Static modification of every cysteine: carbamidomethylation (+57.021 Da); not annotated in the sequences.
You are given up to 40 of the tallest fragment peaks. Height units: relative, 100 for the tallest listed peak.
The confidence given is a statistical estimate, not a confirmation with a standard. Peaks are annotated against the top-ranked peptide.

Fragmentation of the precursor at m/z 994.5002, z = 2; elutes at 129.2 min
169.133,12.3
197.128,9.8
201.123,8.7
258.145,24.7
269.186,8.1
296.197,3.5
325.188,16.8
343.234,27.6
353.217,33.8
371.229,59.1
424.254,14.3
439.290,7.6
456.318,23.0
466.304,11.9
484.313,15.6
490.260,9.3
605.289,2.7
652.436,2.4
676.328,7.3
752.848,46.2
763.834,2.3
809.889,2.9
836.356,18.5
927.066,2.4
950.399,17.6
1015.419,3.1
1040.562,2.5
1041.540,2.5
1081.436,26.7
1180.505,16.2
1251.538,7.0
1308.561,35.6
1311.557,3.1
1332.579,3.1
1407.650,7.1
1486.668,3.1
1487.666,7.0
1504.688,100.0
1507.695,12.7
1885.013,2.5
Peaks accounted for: 490.260 y_5, 605.289 y_6, 676.328 y_7, 836.356 y_8, 950.399 y_9, 1081.436 y_10, 1180.505 y_11, 1251.538 y_12, 1308.561 y_13, 1504.688 y_15, 752.848 y_15 2+, 201.123 b_2, 371.229 b_4, 484.313 b_5, 258.145 y_3-NH3, 1486.668 y_15-H2O, 1487.666 y_15-NH3, 296.197 b_3-H2O, 353.217 b_4-H2O, 466.304 b_5-H2O, 343.234 a_4, 456.318 a_5, 169.133 PV-CO internal, 197.128 PV internal, 325.188 PVGA internal, 424.254 PVGAV internal
Peptide call: ISLGLPVGAVMNCADNTGAK [0.99]
Molecular formula: C83H142N24O28S2; Precursor error: -0.4 ppm; Explained intensity: 90%; Protein match: Large ribosomal subunit protein uL14 (rpl-23, P48158); Residues: 16-35; Organism: Caenorhabditis elegans; Order taken from the database: I1-S2, L3-G4, P6-V7, N16-K20

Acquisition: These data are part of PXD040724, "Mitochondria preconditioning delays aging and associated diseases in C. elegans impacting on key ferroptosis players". Origin (species): Caenorhabditis elegans. Experimental condition: material: whole worms; extract: tryptic digest of worm lysate. The proteins were cleaved with trypsin. These spectra were measured on Q Exactive.